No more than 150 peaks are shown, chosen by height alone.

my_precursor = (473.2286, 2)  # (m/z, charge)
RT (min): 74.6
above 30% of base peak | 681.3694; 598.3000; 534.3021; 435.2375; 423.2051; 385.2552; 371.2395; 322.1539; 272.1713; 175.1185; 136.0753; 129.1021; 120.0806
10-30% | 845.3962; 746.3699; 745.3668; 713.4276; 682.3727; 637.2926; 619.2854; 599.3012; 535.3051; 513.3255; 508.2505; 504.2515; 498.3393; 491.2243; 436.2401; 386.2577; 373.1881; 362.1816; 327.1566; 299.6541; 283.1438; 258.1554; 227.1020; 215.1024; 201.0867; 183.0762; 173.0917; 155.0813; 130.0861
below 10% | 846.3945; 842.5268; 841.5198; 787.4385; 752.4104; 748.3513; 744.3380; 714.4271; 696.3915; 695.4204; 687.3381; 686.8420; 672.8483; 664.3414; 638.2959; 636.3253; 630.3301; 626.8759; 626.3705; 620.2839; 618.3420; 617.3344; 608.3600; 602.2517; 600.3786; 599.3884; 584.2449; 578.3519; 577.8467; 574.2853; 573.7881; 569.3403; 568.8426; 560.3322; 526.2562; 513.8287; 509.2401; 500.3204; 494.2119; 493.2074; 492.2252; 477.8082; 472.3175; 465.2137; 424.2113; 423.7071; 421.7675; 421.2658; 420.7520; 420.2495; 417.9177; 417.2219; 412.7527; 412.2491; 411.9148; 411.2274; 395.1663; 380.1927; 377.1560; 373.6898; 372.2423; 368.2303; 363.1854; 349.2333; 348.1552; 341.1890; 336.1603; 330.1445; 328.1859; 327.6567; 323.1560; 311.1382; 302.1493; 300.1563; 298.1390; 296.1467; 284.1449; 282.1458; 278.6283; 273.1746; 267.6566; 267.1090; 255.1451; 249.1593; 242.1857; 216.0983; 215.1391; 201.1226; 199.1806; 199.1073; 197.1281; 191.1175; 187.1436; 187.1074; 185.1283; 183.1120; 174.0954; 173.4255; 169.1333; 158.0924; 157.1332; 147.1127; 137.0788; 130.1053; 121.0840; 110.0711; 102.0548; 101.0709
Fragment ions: a1 102.0548 | immonium F 120.0806 | immonium F iso1 121.0840 | immonium Y 136.0753 | immonium Y iso1 137.0788 | y1-NH3 158.0924 | a2 173.0917 | a2 iso1 174.0954 | y1 175.1185 | b2-H2O 183.0762 | b2 201.0867 | y2-CH4SO 258.1554 | y4-CH4SO++ 267.6566 | y4++ 299.6541 | y4++ iso1 300.1563 | y2 322.1539 | y2 iso1 323.1560 | b3-H2O 330.1445 | y5-CH4SO++ 341.1890 | b3 348.1552 | y3-CH4SO 371.2395 | y3-CH4SO iso1 372.2423 | y5++ 373.1881 | y5++ iso1 373.6898 | y3 435.2375 | y3 iso1 436.2401 | b4-H2O 493.2074 | b4-H2O iso1 494.2119 | y4-CH4SO 534.3021 | y4-CH4SO iso1 535.3051 | y4 598.3000 | y4 iso1 599.3012 | y5-CH4SO 681.3694 | y5-CH4SO iso1 682.3727 | y5 745.3668 | y5 iso1 746.3699 | y6-CH4SO 752.4104
Peptide matches:
#1 EAFYLM[+15.9949]R, 0.99
Cleavages seen: 5 of 6

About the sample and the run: Sample details: material: cell lysate; treatment: vehicle (DMSO); time: 4 h. Proteins were subjected to digestion with trypsin. Instrument: Orbitrap Fusion.